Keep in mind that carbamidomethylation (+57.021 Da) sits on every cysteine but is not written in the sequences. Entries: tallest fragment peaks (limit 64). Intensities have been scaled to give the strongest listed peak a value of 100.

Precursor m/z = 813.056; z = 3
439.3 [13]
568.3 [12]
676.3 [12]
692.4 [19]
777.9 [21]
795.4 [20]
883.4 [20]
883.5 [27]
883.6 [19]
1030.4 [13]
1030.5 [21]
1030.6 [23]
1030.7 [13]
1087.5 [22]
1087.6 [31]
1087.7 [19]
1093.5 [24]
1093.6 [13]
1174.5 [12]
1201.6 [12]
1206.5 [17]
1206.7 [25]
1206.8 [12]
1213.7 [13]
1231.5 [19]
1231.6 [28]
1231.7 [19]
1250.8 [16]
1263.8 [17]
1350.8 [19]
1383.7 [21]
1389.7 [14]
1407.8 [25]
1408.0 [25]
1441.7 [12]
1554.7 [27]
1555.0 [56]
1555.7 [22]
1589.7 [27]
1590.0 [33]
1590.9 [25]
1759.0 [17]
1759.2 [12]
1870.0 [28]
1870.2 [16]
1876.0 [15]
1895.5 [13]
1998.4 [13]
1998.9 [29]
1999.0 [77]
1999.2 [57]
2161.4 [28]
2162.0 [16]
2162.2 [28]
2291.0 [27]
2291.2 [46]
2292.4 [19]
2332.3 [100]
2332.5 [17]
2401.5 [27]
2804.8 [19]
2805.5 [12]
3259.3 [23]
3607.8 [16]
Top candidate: NHEVLVESGAGLGSGFSDLEYEK
Estimated probability: 99%
Formula: C106H161N27O39; Explained intensity: 39%; Bonds covered: 10 of 22; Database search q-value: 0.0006; Observed mass: 2436.146 Da; Specificity: one end was not made by the enzyme; Residues whose order the peaks leave open: N1-V6, E7-L12, S17-L19
Matched peaks: {"b20": 1999.0, "b16": 1555.0, "b22": 2291.2, "y9": 1087.6, "y11": 1231.6, "b19": 1870.0, "y7": 883.5, "b15": 1407.8, "b12": 1206.7, "b11 or y21^2": 1093.5, "y8": 1030.6, "y13-H2O": 1383.7, "b16^2": 777.9, "b22 isotope": 2292.4, "b14": 1350.8, "b6": 692.4, "b13": 1263.8, "b21": 2162.0, "b15-H2O": 1389.7, "y3": 439.3, "y11-H2O": 1213.7, "y10": 1174.5, "y4": 568.3}

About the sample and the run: Species in the dataset: Mycoplasmoides genitalium G37 and Mycoplasma mycoides subsp. capri str. GM12. The study tests whether the surface protein hexosylation system, which uses hexoses cleaved from exogenous oligosaccharides, is conserved in minimal-genome mycoplasmas, including the synthetic minimal bacterium JCVI-Syn3A. Membrane-enriched proteins were digested and analysed by LC-MS/MS to find hexosylated peptides and sites. Conditions of this sample: strain: JCVI-Syn3A; material: membrane-enriched cell fraction; genotype: synthetic minimal genome; medium: SP4 medium with 3 mg/mL maltose; time: stationary phase; extract: trypsin/Lys-C digest, C18 cleanup. Digestion: trypsin. The peptides were measured on LTQ Orbitrap Velos Pro. Fragment masses are of low resolution, good to about 0.5 m/z.